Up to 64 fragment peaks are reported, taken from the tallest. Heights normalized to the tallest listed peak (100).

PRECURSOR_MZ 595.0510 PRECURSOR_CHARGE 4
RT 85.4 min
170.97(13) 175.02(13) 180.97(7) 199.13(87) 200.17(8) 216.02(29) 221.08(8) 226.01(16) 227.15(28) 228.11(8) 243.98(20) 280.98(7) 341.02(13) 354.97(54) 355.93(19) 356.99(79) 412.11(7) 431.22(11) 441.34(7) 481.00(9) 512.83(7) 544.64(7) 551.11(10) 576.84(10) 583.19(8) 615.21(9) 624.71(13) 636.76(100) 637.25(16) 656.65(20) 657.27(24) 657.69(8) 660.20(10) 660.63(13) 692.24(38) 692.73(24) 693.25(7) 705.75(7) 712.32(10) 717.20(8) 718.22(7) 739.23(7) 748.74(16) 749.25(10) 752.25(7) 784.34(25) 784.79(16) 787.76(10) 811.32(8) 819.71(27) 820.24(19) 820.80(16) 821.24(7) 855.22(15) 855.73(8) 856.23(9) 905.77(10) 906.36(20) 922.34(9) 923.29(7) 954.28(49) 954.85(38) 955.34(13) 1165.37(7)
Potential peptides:
1) IINEPTAAALAFGM[Oxidation]DKNEKGDR [firm]
Modifications: oxidation on M14
Error: +0.2 ppm
Explained intensity: 42%
Backbone bonds with an ion: 12 of 21
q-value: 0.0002
Source protein: Chaperone protein DnaK (dnaK, Q0K757)
Location: 168-189
Taxon: Cupriavidus necator
Order not shown by the fragments: G13-D21
What each peak is: 175.02 y1, 199.13 a2, 227.15 b2, 341.02 b3, 441.34 b9^2+, 583.19 y10^2+, 636.76 y18^3+, 657.27 y11^2+, 692.24 y12^2+, 739.23 b7, 748.74 y13^2+, 784.34 y14^2+, 819.71 y15^2+, 855.22 y16^2+, 906.36 y17^2+, 954.28 y18^2+, 1165.37 y10

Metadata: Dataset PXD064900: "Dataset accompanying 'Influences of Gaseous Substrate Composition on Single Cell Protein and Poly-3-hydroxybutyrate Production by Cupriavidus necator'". Sample from Cupriavidus necator H16. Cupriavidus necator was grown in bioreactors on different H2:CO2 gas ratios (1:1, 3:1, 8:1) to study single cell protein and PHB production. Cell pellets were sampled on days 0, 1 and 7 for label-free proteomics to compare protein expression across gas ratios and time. The sample: strain: H16 (ATCC 17699); material: cell pellet; medium: defined minimal medium DSM 55 modified. Digest: trypsin. Instrument of acquisition: Orbitrap Fusion Lumos. Fragment masses are of low resolution, good to about 0.5 m/z.